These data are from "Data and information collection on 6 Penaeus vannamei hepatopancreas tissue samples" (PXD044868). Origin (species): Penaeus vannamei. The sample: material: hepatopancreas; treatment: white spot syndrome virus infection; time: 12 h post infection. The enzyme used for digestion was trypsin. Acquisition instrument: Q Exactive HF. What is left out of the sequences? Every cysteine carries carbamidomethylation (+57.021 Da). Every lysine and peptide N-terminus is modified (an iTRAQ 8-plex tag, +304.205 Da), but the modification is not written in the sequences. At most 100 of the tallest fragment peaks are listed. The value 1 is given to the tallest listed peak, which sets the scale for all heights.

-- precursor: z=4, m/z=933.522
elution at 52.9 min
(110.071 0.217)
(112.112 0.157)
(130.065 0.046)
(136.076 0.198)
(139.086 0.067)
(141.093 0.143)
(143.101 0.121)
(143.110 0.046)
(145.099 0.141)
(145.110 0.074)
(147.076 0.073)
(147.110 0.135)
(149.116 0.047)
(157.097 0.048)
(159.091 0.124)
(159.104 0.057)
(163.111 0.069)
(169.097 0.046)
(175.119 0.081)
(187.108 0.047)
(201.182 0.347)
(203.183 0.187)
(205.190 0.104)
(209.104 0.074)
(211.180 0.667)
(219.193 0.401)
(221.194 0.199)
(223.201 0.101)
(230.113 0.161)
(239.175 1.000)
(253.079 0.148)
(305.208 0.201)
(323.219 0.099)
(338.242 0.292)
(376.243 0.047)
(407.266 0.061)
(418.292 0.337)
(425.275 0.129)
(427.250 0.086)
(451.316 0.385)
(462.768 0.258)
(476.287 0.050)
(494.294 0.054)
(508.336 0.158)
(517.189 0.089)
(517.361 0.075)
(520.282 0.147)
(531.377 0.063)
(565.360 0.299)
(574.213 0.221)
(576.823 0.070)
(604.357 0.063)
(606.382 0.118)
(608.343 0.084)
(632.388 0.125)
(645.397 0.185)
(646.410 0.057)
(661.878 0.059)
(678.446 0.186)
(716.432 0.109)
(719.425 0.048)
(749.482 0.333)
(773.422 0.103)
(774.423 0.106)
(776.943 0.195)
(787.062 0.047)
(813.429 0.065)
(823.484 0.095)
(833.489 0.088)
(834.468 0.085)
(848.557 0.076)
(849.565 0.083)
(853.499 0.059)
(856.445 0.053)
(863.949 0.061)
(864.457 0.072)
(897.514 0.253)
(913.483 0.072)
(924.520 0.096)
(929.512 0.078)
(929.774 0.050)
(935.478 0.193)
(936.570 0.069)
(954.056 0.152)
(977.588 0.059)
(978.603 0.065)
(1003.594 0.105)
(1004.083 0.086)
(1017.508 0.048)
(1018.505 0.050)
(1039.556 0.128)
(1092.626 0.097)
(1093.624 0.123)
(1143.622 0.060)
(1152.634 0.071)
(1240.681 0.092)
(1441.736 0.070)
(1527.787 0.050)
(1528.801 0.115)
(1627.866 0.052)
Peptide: LVDKFPEDLQLVTSSEGILNAHAHGK [near certain, 99%]
Modified residues: only the fixed ones; Elemental formula: C146[13C]21H272N43[15N]3O49; Calculated mass: 3730.0822 Da; Matched intensity: 23%; Source protein: Dipeptidase (C7M84_020850, A0A3R7P503); Protein positions: 153-178; Organism: Penaeus vannamei; Precursor neutral mass: 3730.059 Da
Explained peaks:
m/z 451.316: y1
m/z 508.336: y2
m/z 645.397: y3
m/z 716.432: y4
m/z 853.499: y5
m/z 427.250: y5²⁺
m/z 924.520: y6
m/z 462.768: y6²⁺
m/z 418.292: b1
m/z 517.361: b2
m/z 632.388: b3
m/z 606.382: b5²⁺
m/z 719.425: b7²⁺
m/z 776.943: b8²⁺
m/z 833.489: b9²⁺
m/z 897.514: b10²⁺
m/z 954.056: b11²⁺
m/z 1003.594: b12²⁺
m/z 110.071: imm. H